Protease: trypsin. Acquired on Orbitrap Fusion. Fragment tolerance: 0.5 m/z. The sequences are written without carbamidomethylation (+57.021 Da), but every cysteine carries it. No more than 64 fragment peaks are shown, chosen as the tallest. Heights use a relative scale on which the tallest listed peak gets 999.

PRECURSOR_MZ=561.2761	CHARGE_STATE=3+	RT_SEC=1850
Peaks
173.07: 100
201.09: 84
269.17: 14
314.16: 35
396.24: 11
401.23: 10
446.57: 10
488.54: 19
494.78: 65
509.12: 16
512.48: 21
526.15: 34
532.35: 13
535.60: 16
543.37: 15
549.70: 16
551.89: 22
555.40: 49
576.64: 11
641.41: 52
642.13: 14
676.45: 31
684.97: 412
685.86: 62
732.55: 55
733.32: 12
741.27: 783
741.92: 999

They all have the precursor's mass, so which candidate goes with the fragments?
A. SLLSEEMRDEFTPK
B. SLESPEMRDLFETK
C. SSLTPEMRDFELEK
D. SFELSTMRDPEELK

Which one? A, SLLSEEMRDEFTPK. b and y ions matched in the spectrum: 10 for A, 3 for B, 1 for C and 1 for D.

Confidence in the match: high, 99%
Annotation:
mz,ion
173.07,a2 or y3²⁺
201.09,b2
314.16,b3
494.78,y12³⁺
512.48,y8²⁺
555.40,prec-H2O³⁺
684.97,y11²⁺
732.55,y12-H2O²⁺
741.27,y12²⁺